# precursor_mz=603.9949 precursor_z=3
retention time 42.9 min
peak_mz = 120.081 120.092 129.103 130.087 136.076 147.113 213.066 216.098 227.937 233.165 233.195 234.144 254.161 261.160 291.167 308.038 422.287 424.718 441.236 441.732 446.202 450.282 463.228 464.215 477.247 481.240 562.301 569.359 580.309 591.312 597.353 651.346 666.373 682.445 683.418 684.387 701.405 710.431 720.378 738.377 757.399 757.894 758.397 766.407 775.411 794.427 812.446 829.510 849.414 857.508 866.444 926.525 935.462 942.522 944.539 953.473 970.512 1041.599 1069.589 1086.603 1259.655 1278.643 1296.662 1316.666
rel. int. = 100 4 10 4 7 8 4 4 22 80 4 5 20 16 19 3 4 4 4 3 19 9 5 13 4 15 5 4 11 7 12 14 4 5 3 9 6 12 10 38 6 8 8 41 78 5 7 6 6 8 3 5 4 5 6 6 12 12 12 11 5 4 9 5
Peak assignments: 120.08 imm F | 129.10 y(1)-18 | 130.09 y(1)-17 | 147.11 y(1) | 216.10 int SQ | 233.17 a(2) | 234.14 y(2) | 254.16 int PR | 261.16 b(2) | 291.17 y(3) | 424.72 y(8)-18(2+) | 450.28 int PRPV | 463.23 y(4)-18 | 464.22 y(4)-17 | 477.25 y(9)(2+) | 481.24 y(4) | 562.30 y(5)-18 | 580.31 y(5) | 591.31 y(11)-18(2+) | 597.35 int PRPVF | 651.35 y(6) | 682.45 a(6) | 684.39 int PRPVFS | 710.43 b(6) | 720.38 y(7)-18 | 738.38 y(7) | 766.41 y(14)-18(2+) | 775.41 y(14)(2+) | 829.51 a(7) | 849.41 y(8)-17 | 857.51 b(7) | 866.44 y(8) | 926.53 b(8)-18 | 935.46 y(9)-18 | 944.54 b(8) | 953.47 y(9) | 1278.64 y(12)-18 | 1296.66 y(12)
Putative peptide: FLPRPVFSQSAVW(kyn)GSK (prob. 90%)
PTMs: oxidation to kynurenine on W13 | Elemental formula: C85H128N22O22 | Monoisotopic mass: 1808.9574 Da | Explained intensity: 76% | Backbone bonds with an ion: 12 of 15 | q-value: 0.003 | Source protein: Glutathione S-transferase (LOC101705794, A0AAX6PK27) | Organism: Heterocephalus glaber | Neutral mass: 1808.963 Da

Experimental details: Organisms in this study: Mus musculus and Heterocephalus glaber. Protease used: trypsin. Instrument: Orbitrap Exploris 480, HCD.